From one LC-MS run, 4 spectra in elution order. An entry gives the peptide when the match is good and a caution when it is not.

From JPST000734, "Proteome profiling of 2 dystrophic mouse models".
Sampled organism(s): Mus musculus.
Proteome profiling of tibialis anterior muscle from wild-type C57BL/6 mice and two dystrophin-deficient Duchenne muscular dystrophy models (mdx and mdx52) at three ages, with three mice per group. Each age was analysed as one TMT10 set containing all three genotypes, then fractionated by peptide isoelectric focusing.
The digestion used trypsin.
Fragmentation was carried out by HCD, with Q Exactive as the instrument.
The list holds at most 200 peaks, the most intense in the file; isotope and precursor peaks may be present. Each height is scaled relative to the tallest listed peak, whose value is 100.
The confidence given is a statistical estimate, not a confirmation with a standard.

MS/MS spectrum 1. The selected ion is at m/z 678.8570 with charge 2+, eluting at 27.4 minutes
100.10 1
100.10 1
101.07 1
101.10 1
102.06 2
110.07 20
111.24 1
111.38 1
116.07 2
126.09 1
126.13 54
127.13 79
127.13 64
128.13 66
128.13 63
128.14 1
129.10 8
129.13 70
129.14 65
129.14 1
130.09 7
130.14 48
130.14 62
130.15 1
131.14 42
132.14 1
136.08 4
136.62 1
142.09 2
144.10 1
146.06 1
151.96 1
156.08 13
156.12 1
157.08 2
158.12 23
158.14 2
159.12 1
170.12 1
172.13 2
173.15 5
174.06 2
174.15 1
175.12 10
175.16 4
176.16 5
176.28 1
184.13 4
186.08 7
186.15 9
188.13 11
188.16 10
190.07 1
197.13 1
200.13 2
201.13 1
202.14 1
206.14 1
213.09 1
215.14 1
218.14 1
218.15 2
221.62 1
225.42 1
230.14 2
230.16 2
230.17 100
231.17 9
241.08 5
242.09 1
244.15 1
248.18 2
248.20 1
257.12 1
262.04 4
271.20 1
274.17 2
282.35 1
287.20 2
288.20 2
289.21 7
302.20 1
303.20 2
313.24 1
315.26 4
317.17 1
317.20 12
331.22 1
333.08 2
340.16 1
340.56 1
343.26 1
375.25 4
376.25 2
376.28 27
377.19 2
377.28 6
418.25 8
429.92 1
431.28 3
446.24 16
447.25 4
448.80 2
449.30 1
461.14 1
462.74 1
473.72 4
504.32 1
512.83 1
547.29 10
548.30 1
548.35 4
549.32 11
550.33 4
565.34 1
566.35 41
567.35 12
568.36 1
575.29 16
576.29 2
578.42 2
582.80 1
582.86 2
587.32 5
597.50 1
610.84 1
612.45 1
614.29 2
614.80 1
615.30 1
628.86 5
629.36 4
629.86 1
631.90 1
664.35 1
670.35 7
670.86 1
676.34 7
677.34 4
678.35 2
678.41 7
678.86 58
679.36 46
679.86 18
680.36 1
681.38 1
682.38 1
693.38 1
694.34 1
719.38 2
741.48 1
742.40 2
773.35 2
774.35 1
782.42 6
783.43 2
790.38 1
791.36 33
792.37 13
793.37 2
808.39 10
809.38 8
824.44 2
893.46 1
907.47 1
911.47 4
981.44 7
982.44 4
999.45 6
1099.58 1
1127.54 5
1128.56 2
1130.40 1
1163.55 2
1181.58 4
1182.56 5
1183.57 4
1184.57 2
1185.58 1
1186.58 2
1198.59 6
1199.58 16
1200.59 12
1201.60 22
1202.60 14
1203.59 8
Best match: [TMT6plex]-SEETDW[Trp->Kynurenin]K[TMT6plex] (0.90)
Calculated mass: 1355.6975 Da
Identified fragments: 102.06 -> imm E | 126.13 -> reporter | 127.13 -> reporter | 127.13 -> reporter | 128.13 -> reporter | 128.13 -> reporter | 128.14 -> reporter | 129.13 -> reporter | 129.14 -> reporter | 129.14 -> reporter | 130.14 -> reporter | 130.14 -> reporter | 130.15 -> reporter | 131.14 -> reporter | 132.14 -> reporter isotope | 230.17 -> whole tag | 231.17 -> whole tag isotope | 289.21 -> a1 | 317.20 -> b1 | 376.28 -> y1 | 377.28 -> y1 isotope | 418.25 -> a2 | 446.24 -> b2 | 447.25 -> b2 isotope | 547.29 -> a3 | 548.30 -> a3 isotope | 549.32 -> y2-NH3 | 550.33 -> y2-NH3 isotope | 566.35 -> y2 | 567.35 -> y2 isotope | 568.36 -> y2 2nd isotope | 575.29 -> b3 | 576.29 -> b3 isotope | 664.35 -> y3-NH3 | 676.34 -> b4 | 677.34 -> b4 isotope | 678.86 -> p++ | 679.36 -> p++ isotope | 679.86 -> p++ 2nd isotope | 680.36 -> p++ 3rd isotope | 681.38 -> y3 | 682.38 -> y3 isotope | 773.35 -> b5-H2O | 774.35 -> b5-H2O isotope | 782.42 -> y4 | 783.43 -> y4 isotope | 791.36 -> b5 | 792.37 -> b5 isotope | 793.37 -> b5 2nd isotope | 893.46 -> y5-H2O | 911.47 -> y5 | 981.44 -> b6 | 982.44 -> b6 isotope

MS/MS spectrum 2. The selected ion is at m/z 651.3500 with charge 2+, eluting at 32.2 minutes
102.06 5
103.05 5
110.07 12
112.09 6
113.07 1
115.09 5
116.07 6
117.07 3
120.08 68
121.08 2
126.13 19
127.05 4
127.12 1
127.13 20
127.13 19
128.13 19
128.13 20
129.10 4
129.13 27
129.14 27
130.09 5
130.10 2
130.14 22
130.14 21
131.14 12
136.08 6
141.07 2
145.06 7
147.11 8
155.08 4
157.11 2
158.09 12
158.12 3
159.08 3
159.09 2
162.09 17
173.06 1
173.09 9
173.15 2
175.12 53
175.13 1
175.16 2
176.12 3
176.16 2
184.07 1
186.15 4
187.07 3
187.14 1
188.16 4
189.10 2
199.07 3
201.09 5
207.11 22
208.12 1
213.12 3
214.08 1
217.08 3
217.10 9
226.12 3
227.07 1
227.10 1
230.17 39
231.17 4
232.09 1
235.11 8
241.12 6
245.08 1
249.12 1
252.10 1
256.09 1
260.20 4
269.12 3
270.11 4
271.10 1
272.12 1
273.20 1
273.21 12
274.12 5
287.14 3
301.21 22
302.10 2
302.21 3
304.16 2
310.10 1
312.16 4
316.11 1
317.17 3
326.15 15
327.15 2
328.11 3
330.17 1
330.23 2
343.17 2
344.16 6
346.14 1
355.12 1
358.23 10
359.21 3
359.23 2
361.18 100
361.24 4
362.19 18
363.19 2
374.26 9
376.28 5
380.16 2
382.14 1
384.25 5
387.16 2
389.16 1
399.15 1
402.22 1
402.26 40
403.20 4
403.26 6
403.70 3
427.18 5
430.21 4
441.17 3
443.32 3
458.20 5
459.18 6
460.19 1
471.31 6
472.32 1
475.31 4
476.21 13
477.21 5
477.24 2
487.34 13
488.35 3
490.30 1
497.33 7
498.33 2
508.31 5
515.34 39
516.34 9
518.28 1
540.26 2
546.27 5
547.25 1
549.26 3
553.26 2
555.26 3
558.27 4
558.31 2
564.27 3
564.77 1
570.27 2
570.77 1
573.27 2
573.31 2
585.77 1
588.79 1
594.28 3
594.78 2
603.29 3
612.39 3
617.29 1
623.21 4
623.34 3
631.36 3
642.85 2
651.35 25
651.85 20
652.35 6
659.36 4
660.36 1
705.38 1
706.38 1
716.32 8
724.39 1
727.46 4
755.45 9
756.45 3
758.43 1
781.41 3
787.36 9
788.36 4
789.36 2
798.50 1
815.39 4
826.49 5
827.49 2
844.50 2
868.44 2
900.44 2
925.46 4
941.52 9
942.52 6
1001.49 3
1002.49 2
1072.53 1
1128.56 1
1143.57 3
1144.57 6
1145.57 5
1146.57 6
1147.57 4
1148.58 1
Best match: [TMT6plex]-ATLPE[Methyl]ADGER (0.90)
Calculated mass: 1300.6826 Da
Identified fragments: 102.06 -> imm E | 112.09 -> imm R-NH3 | 126.13 -> reporter | 127.12 -> reporter | 127.13 -> reporter | 127.13 -> reporter | 128.13 -> reporter | 128.13 -> reporter | 129.13 -> reporter | 129.14 -> reporter | 130.14 -> reporter | 130.14 -> reporter | 131.14 -> reporter | 145.06 -> int(DG-CO) | 157.11 -> y1-H2O | 158.09 -> y1-NH3 | 159.08 -> int(AD-CO) | 173.06 -> int(DG) | 175.12 -> y1 | 176.12 -> y1 isotope | 187.07 -> int(AD) | 213.12 -> int(PE[Methyl]-CO) | 230.17 -> whole tag | 231.17 -> whole tag isotope | 241.12 -> int(PE[Methyl]) | 273.21 -> a1 | 287.14 -> y2-NH3 | 301.21 -> b1 | 302.10 -> int(DGE) | 302.21 -> b1 isotope | 304.16 -> y2 | 312.16 -> int(PE[Methyl]A) | 343.17 -> y3-H2O | 344.16 -> y3-NH3 | 361.18 -> y3 | 362.19 -> y3 isotope | 363.19 -> y3 2nd isotope | 374.26 -> a2 | 384.25 -> b2-H2O | 402.26 -> b2 | 403.26 -> b2 isotope | 427.18 -> int(PE[Methyl]AD) | 458.20 -> y4-H2O | 459.18 -> y4-NH3 | 460.19 -> y4-NH3 isotope | 476.21 -> y4 | 477.21 -> y4 isotope | 487.34 -> a3 | 488.35 -> a3 isotope | 497.33 -> b3-H2O | 498.33 -> b3-H2O isotope | 515.34 -> b3 | 516.34 -> b3 isotope | 547.25 -> y5 | 612.39 -> b4 | 651.35 -> p++ | 651.85 -> p++ isotope | 652.35 -> p++ 2nd isotope | 727.46 -> a5 | 755.45 -> b5 | 756.45 -> b5 isotope | 787.36 -> y7 | 788.36 -> y7 isotope | 789.36 -> y7 2nd isotope | 798.50 -> a6 | 826.49 -> b6 | 827.49 -> b6 isotope | 900.44 -> y8 | 941.52 -> b7 | 942.52 -> b7 isotope | 1001.49 -> y9 | 1002.49 -> y9 isotope

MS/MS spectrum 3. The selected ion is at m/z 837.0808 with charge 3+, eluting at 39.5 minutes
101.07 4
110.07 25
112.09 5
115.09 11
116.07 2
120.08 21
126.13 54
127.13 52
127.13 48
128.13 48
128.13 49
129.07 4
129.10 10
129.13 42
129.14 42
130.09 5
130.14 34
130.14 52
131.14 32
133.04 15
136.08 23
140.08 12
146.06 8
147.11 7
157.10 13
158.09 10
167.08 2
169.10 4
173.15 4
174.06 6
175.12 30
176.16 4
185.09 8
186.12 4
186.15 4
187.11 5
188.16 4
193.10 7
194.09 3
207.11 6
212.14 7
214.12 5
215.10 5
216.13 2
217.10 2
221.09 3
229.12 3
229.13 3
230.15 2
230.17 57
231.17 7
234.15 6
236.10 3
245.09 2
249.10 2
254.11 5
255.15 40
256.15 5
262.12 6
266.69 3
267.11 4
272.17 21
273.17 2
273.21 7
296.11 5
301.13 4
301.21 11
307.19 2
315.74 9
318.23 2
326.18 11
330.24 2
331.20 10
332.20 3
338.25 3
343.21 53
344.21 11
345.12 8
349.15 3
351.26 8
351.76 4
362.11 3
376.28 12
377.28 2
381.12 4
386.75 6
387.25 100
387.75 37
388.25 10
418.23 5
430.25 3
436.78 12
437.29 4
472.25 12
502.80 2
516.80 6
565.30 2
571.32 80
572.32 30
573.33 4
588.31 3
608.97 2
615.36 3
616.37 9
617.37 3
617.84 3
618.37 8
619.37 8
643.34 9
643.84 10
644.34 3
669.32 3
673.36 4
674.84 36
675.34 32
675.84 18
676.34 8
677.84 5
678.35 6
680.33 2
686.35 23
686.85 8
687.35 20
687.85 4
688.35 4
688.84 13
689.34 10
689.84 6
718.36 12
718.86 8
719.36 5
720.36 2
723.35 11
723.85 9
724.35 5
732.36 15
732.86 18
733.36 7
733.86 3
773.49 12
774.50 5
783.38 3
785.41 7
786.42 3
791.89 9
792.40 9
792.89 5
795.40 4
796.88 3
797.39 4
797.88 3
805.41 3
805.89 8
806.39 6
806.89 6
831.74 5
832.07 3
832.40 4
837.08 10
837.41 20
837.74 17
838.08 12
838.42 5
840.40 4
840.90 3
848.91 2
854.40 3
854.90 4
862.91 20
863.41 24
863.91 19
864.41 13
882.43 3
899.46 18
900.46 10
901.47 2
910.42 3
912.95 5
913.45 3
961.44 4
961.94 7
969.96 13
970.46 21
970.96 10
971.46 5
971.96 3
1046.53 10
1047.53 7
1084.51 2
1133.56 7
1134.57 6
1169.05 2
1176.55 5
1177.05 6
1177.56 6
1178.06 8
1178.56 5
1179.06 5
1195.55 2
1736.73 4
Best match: [TMT6plex]-AK[TMT6plex]DVC[Carbamidomethyl]D[Dehydrated]SC[Carbamidomethyl]SFNVDVEAPR (0.70) / [TMT6plex]-AK[TMT6plex]DVC[Carbamidomethyl]DS[Dehydrated]C[Carbamidomethyl]SFNVDVEAPR (0.20)
Same sequence; the site is what is uncertain.
Identified fragments (top candidate): 112.09 -> imm R-NH3 | 120.08 -> imm F | 126.13 -> reporter | 127.13 -> reporter | 127.13 -> reporter | 128.13 -> reporter | 128.13 -> reporter | 129.13 -> reporter | 129.14 -> reporter | 130.14 -> reporter | 130.14 -> reporter | 131.14 -> reporter | 133.04 -> imm C(cam) | 158.09 -> y1-NH3 | 169.10 -> int(AP) | 175.12 -> y1 | 186.12 -> int(NV-CO) | 187.11 -> int(DV-CO) | 214.12 -> int(NV) | 215.10 -> int(DV) | 229.12 -> int(VE) | 230.17 -> whole tag | 231.17 -> whole tag isotope | 255.15 -> y2-NH3 | 256.15 -> y2-NH3 isotope | 262.12 -> int(FN) | 272.17 -> y2 | 273.17 -> y2 isotope | 273.21 -> a1 | 301.21 -> b1 | 326.18 -> y3-NH3 | 343.21 -> y3 | 344.21 -> y3 isotope | 349.15 -> int(SFN) | 387.25 -> b3++ | 387.75 -> b3++ isotope | 388.25 -> b3++ 2nd isotope | 436.78 -> b4++ | 437.29 -> b4++ isotope | 472.25 -> y4 | 516.80 -> b5++ | 571.32 -> y5 | 572.32 -> y5 isotope | 573.33 -> y5 2nd isotope | 669.32 -> y6-NH3 | 680.33 -> b8-NH3++ | 686.35 -> y6 | 687.35 -> y6 isotope | 688.35 -> y6 2nd isotope | 688.84 -> b8++ | 689.34 -> b8++ isotope | 689.84 -> b8++ 2nd isotope | 723.35 -> b9-H2O++ | 723.85 -> b9-H2O++ isotope | 724.35 -> b9-H2O++ 2nd isotope | 732.36 -> b9++ | 732.86 -> b9++ isotope | 733.36 -> b9++ 2nd isotope | 733.86 -> b9++ 3rd isotope | 773.49 -> b3 | 774.50 -> b3 isotope | 785.41 -> y7 | 786.42 -> y7 isotope | 796.88 -> b10-H2O++ | 797.39 -> b10-H2O++ isotope | 797.88 -> b10-H2O++ 2nd isotope | 805.89 -> b10++ | 806.39 -> b10++ isotope | 806.89 -> b10++ 2nd isotope | 837.08 -> p+++ | 837.41 -> p+++ isotope | 837.74 -> p+++ 2nd isotope | 838.08 -> p+++ 3rd isotope | 854.40 -> b11-NH3++ | 854.90 -> b11-NH3++ isotope | 862.91 -> b11++ | 863.41 -> b11++ isotope | 863.91 -> b11++ 2nd isotope | 864.41 -> b11++ 3rd isotope | 882.43 -> y8-NH3 | 899.46 -> y8 | 900.46 -> y8 isotope | 901.47 -> y8 2nd isotope | 961.44 -> b13-NH3++ | 961.94 -> b13-NH3++ isotope | 969.96 -> b13++ | 970.46 -> b13++ isotope | 970.96 -> b13++ 2nd isotope | 971.46 -> b13++ 3rd isotope | 1046.53 -> y9 | 1047.53 -> y9 isotope | 1133.56 -> y10 | 1134.57 -> y10 isotope | 1736.73 -> y15

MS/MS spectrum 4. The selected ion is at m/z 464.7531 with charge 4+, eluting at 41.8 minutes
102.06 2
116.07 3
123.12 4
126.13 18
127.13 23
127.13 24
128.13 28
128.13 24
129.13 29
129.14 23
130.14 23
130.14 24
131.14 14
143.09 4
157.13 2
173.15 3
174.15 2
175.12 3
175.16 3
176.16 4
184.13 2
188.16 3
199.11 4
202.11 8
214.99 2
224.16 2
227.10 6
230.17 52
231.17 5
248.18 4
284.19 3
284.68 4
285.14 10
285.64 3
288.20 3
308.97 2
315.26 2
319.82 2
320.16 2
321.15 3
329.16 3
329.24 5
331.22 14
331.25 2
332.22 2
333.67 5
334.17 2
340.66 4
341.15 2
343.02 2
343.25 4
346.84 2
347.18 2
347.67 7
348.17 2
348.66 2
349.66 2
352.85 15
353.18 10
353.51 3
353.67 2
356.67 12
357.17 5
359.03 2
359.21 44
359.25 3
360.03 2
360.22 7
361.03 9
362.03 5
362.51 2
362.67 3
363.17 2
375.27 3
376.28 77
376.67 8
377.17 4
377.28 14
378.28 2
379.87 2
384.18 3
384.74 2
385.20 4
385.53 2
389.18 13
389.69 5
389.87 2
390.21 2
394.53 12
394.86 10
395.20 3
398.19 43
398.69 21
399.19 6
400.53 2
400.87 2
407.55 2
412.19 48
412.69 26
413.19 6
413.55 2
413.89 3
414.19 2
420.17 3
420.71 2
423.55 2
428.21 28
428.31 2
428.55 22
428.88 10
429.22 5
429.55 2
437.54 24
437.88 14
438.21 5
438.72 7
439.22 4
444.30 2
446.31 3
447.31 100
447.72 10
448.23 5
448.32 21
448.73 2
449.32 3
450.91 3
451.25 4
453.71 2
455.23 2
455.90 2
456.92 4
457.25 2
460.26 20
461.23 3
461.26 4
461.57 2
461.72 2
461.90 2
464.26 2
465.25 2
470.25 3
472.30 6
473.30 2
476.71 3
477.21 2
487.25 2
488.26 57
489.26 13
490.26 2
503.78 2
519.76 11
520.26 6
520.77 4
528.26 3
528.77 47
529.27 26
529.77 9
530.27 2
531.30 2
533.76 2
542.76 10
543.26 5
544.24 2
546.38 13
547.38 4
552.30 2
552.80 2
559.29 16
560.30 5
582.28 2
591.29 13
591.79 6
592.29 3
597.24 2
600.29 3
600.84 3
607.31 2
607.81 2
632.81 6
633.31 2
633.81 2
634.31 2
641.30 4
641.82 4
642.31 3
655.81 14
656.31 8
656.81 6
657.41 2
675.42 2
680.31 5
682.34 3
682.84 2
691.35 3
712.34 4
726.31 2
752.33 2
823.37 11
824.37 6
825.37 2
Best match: [TMT6plex]-EEAPPPPVPEVAK[TMT6plex] + a calcium ion in place of two protons (+37.947 Da) (site open) (0.90)
Identified fragments: 102.06 -> imm E | 126.13 -> reporter | 127.13 -> reporter | 127.13 -> reporter | 128.13 -> reporter | 128.13 -> reporter | 129.13 -> reporter | 129.14 -> reporter | 130.14 -> reporter | 130.14 -> reporter | 131.14 -> reporter | 224.16 -> y2++ | 230.17 -> whole tag | 231.17 -> whole tag isotope | 331.22 -> a1 | 332.22 -> a1 isotope | 359.21 -> b1 | 359.25 -> y1-NH3 | 360.22 -> b1 isotope | 376.28 -> y1 | 377.28 -> y1 isotope | 378.28 -> y1 2nd isotope | 447.31 -> y2 | 448.32 -> y2 isotope | 449.32 -> y2 2nd isotope | 460.26 -> a2 | 461.26 -> a2 isotope | 470.25 -> b2-H2O | 488.26 -> b2 | 489.26 -> b2 isotope | 490.26 -> b2 2nd isotope | 503.78 -> y7++ | 531.30 -> a3 | 546.38 -> y3 | 547.38 -> y3 isotope | 552.30 -> y8++ | 552.80 -> y8++ isotope | 559.29 -> b3 | 560.30 -> b3 isotope